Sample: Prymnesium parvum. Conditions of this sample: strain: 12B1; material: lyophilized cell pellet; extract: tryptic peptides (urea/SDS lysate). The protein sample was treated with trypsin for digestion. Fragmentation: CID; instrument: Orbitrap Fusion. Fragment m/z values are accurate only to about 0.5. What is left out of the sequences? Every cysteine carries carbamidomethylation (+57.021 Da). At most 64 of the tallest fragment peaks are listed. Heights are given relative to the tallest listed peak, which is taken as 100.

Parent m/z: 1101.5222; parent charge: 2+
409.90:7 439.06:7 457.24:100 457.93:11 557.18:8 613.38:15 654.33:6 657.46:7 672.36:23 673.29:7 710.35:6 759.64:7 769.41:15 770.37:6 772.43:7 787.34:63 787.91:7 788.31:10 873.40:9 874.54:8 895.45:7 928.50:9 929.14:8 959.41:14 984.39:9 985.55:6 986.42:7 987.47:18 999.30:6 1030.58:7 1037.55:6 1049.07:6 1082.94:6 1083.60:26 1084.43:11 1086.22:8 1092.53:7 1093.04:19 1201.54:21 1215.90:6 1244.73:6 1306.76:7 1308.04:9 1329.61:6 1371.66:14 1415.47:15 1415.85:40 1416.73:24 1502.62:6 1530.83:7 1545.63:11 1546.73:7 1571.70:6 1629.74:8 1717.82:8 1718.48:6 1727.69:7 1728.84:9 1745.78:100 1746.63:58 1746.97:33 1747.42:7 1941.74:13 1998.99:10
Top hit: RSPSEDDSIDVQSETVPVGGK [very high]
Modifications: none; Molecular formula: C90H148N26O38; Error: -6.8 ppm; Explained intensity: 66%; Backbone bonds with an ion: 10 of 20; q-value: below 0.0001; Taxon: Prymnesium parvum; Measured neutral mass: 2201.030 Da; Residues the ladder does not order: R1-E5, S8-I9, D10-V11, S13-E14, T15-V16, P17-V18, G20-K21
Explained peaks: y(5) (457.24); b(5) (557.18); b(6)-H2O (654.33); y(7) (657.46); b(6) (672.36); b(6) isotope (673.29); b(7)-H2O or y(8)-NH3 (769.41); b(7) (787.34); y(9) (873.40); a(9) (959.41); y(10)-NH3 (984.39); y(10)-NH3 isotope (985.55); b(9) (987.47); y(11)-NH3 (1083.60); prec-H2O++ (1092.53); b(11) (1201.54); b(12) (1329.61); y(14) (1415.85); y(15) (1530.83); b(14) (1545.63); b(14) isotope (1546.73); b(15)-NH3 (1629.74); a(16) (1717.82); b(16)-H2O (1727.69); b(16)-NH3 (1728.84); b(16) (1745.78); b(16) isotope (1746.63); b(18) (1941.74); b(19) (1998.99)